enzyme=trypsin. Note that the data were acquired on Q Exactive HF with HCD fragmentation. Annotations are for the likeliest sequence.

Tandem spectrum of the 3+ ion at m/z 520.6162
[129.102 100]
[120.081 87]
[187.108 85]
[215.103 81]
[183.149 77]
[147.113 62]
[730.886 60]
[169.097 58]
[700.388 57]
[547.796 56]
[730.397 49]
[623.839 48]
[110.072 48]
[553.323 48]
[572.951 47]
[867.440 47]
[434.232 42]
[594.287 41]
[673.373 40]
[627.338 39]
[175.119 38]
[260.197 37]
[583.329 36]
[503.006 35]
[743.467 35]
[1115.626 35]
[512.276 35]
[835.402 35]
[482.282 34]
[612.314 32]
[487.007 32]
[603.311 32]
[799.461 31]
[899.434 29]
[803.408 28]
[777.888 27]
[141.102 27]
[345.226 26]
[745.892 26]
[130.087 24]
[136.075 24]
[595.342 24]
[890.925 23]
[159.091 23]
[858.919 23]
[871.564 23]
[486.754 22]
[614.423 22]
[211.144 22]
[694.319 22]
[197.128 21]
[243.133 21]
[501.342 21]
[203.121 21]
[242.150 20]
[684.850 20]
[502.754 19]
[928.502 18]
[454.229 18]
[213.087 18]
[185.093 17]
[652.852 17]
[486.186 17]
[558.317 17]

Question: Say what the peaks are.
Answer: 147.113 [y(1)], 260.197 [y(2)], 501.342 [y(4)], 614.423 [y(5)], 743.467 [y(6)], 871.564 [y(7)], 1115.626 [y(9)], 558.317 [y(9)^2+], 623.839 [y(10)^2+], 673.373 [y(11)^2+], 730.886 [y(12)^2+], 215.103 [b(2)], 129.102 [y(1)-18], 130.087 [y(1)-17], 187.108 [a(2)]

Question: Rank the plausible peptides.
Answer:
  VDVMDEKELLQLK - 99%

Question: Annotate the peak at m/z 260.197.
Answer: The peak at m/z 260.197 is y(2): the last 2 residues (LK), charge 1+.